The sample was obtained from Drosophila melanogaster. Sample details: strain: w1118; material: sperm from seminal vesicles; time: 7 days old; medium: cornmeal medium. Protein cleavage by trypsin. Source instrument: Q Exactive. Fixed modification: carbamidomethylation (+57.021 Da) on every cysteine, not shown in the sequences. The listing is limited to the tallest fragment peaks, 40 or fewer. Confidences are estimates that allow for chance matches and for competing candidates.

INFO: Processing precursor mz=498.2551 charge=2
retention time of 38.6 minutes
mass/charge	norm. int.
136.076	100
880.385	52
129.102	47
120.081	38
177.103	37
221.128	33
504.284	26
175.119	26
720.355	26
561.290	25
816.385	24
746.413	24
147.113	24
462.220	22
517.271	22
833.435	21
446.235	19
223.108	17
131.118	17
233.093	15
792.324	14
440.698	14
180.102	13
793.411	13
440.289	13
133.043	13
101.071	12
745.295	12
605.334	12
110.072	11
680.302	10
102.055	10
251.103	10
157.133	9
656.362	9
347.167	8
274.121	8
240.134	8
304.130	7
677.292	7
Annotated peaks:
102.055	immonium E
129.102	y1-H2O
136.076	immonium Y
147.113	y1
223.108	a2
233.093	b2-H2O
251.103	b2
304.130	b3-H2O
462.220	y4
561.290	y5
656.362	y6-H2O
720.355	b7
Hits:
* YSALVGEEK	99%
Modified residues: none | Monoisotopic mass: 994.4971 Da | Mass error: -1.5 ppm | Protein: Adenosine deaminase (Adgf-B, Q9VVK4) | Position in protein: 488-496 | Taxon: Drosophila melanogaster | Neutral mass: 994.496 Da | Residues the ladder does not order: Y1-S2, A3-L4, G6-E7